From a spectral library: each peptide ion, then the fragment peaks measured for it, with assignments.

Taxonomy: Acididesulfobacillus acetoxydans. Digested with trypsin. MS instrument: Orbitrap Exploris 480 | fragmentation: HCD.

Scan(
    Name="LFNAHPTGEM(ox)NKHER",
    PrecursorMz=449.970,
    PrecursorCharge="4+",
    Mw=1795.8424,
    mz=[110.0719, 120.0814, 129.1026, 171.1143, 175.1198, 209.1046, 233.1662, 235.1210, 262.1200, 272.1732, 304.1632, 305.1350, 323.1476, 405.5284, 425.1977, 441.2204, 470.2159, 476.7335, 491.5735, 507.5697, 508.7353, 512.9053, 527.2560, 527.7608, 534.9193, 540.5982, 556.2490, 556.5875, 559.2583, 561.9291, 567.2734, 575.3367, 575.7844, 598.7816, 599.2771, 607.7862, 626.2562, 627.2623, 667.3176, 676.3154],
    intensity=[60.9, 67.1, 12.7, 9.0, 19.1, 15.0, 32.7, 6.8, 14.5, 41.9, 7.8, 10.5, 15.3, 8.5, 7.5, 31.8, 11.2, 7.7, 9.2, 9.5, 9.0, 24.2, 8.4, 8.4, 8.6, 20.5, 8.5, 10.3, 18.8, 41.3, 9.6, 11.0, 54.8, 11.3, 13.8, 100.0, 10.9, 28.0, 7.0, 11.5],
    ann=["imm(H)", "imm(F)", "", "", "y1", "AH internal", "a2", "HP internal", "FN internal", "", "y2", "", "NAH internal", "y10 3+", "", "y3", "FNAH internal", "y8-CH4SO 2+", "", "", "y8 2+", "y13 3+", "y9-CH4SO 2+", "y9-CH4SO 2+ iso1", "", "", "", "", "y9 2+", "y14 3+", "", "", "y10-CH4SO 2+", "y10-H2O 2+", "y10-NH3 2+", "y10 2+", "", "", "", "y11 2+"]
)
Estimated probability: 99%

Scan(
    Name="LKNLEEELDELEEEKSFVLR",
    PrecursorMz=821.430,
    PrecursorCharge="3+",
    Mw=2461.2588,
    mz=[120.0816, 129.1029, 136.0765, 175.1205, 216.1004, 242.1891, 356.2303, 504.2812, 621.3714, 625.3378, 707.8803, 727.0709, 765.4001, 784.0724, 787.3987, 815.4076, 816.1101, 816.4124, 816.7712, 827.4550, 868.4465, 884.9670, 932.9799, 941.0211, 952.4641, 964.0166, 966.5005, 974.5186, 989.4825, 997.5010, 1007.5498, 1021.0215, 1054.5416, 1072.0621, 1074.5352, 1089.5840, 1090.0992, 1111.0493, 1111.5549, 1136.5950],
    intensity=[16.7, 100.0, 14.3, 24.5, 32.0, 22.6, 13.3, 11.7, 23.0, 12.6, 19.7, 11.6, 11.6, 19.5, 12.8, 13.2, 19.8, 24.5, 14.4, 14.5, 17.6, 11.9, 19.3, 15.2, 13.6, 14.8, 13.2, 18.5, 16.9, 29.1, 13.5, 12.5, 20.1, 12.9, 20.5, 16.1, 25.8, 32.9, 51.9, 20.7],
    ann=["imm(F)", "", "", "y1", "", "b2", "b3", "y8 2+", "y5", "y10 2+", "", "", "", "", "", "precursor-H2O 3+", "", "", "", "", "y14 2+", "", "y15 2+", "", "", "", "", "", "", "y16 2+", "y8", "", "", "", "", "", "", "y18 2+", "y18 2+ iso1", "y9"]
)
Estimated probability: 99%

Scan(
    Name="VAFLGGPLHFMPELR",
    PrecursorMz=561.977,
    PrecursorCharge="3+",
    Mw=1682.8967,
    mz=[110.0719, 120.0814, 143.1187, 171.1138, 175.1200, 191.1187, 212.1041, 219.1147, 233.1662, 261.1601, 273.1616, 288.2047, 297.1958, 318.1832, 434.2534, 462.2496, 465.2387, 514.3008, 570.3087, 575.3353, 598.8189, 609.3177, 627.3301, 645.3422, 683.8721, 694.4080, 704.3808, 722.4084, 740.3641, 757.4083, 792.4121, 792.9245, 869.4738, 912.4434, 929.4728, 966.4620, 1042.5631, 1079.5396, 1139.6011, 1253.6516],
    intensity=[7.5, 81.1, 35.6, 34.4, 7.9, 5.4, 9.8, 6.2, 26.0, 5.8, 10.5, 29.0, 4.9, 20.9, 8.2, 9.4, 24.8, 24.8, 13.7, 4.0, 14.5, 9.4, 100.0, 25.4, 54.4, 3.6, 3.6, 7.4, 6.6, 46.0, 48.4, 23.3, 4.1, 5.3, 31.1, 3.9, 5.6, 4.1, 5.9, 9.5],
    ann=["imm(H)", "imm(F)", "a2", "b2", "y1", "AF-CO internal", "GGP internal", "AF internal", "FL-CO internal", "FL internal", "", "y2", "", "b3", "", "", "y7 2+", "y4", "y9 2+", "", "y10 2+", "", "y11 2+", "y5", "y12 2+", "", "", "", "", "y13 2+", "y6", "y14 2+", "", "y7-NH3", "y7", "", "y8", "", "y9", "y11"]
)
Estimated probability: 99%